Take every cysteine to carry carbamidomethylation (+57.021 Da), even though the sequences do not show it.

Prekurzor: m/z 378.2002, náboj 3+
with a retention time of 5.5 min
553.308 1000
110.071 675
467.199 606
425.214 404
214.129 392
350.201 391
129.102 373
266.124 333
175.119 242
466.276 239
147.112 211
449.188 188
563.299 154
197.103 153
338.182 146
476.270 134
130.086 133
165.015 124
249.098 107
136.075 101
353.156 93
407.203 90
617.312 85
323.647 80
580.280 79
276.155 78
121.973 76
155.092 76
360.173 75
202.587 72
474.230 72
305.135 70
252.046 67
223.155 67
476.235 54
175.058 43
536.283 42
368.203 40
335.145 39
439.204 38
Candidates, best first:
1) HQSNISYRK, firm
Calculated mass: 1131.5785 Da
Matched intensity: 58%
Cleavages seen: 6 of 8
Taxon: Homo sapiens
Neutral mass: 1131.579 Da
Order not fixed by the main ion series: H1-Q2, Y7-R8
Peak identities: 110.07 is imm. H | 129.10 is y1-H2O | 130.09 is y1-NH3 | 136.08 is imm. Y | 147.11 is y1 | 249.10 is b2-NH3 | 266.12 is b2 | 335.15 is b3-H2O | 353.16 is b3 | 407.20 is int. SYR | 439.20 is a4 | 449.19 is b4-H2O | 466.28 is y3 | 467.20 is b4 | 536.28 is y4-NH3 | 553.31 is y4 | 580.28 is b5

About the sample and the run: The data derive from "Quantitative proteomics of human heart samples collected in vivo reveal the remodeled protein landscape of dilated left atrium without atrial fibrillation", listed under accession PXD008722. organism=Homo sapiens. Conditions of this sample: material: right atrium biopsy; clinical group: mitral valve regurgitation; fraction: 8. Digest: trypsin. Measured on Q Exactive (HCD).